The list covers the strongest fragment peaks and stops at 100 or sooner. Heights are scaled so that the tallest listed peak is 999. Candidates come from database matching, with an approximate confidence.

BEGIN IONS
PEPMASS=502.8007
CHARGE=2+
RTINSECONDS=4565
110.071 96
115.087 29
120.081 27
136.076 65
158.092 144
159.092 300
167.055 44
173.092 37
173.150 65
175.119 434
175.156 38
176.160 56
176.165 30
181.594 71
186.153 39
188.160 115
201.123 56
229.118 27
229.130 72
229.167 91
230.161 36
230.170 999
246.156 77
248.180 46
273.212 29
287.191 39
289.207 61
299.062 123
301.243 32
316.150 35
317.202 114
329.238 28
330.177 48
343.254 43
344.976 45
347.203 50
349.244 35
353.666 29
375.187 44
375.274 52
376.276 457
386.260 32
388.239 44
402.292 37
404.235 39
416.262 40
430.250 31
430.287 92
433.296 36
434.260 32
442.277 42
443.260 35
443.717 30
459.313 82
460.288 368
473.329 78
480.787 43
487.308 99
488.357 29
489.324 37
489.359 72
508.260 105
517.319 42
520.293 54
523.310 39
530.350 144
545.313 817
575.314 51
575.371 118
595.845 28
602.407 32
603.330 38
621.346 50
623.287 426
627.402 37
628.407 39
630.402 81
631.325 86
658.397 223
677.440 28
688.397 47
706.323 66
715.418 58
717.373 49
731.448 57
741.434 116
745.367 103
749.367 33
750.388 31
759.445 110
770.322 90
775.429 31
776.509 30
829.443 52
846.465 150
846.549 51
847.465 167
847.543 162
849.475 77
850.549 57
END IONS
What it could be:
1. [TMT6plex]-SLDLTAR: near certain
Calculated mass: 1003.5865 Da
Precursor error: +0.3 ppm
Matched intensity: 43%
Bonds covered: 6 of 6
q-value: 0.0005
Stretches of unproven order: none
Fragment ions: 175.119 [y1+] | 246.156 [y2+] | 347.203 [y3+] | 460.288 [y4+] | 575.314 [y5+] | 688.397 [y6+] | 317.202 [b1+] | 430.287 [b2+] | 545.313 [b3+] | 658.397 [b4+] | 759.445 [b5+] | 158.092 [y1-NH3+] | 229.130 [y2-NH3+] | 330.177 [y3-NH3+] | 442.277 [y4-H2O+] | 443.260 [y4-NH3+] | 741.434 [b5-H2O+] | 289.207 [a1+] | 402.292 [a2+] | 517.319 [a3+] | 630.402 [a4+] | 731.448 [a5+] | 230.170 [intact tag]

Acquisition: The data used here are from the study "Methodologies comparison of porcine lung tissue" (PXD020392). Species of origin: Sus scrofa domesticus. Recorded for this sample: material: lung tissue; tmt mix: control and hydrogen sulfide inhalation lung samples; fraction: fraction 4. The digest was prepared with trypsin. The instrument in this experiment was Orbitrap Fusion Lumos; ions were fragmented by HCD.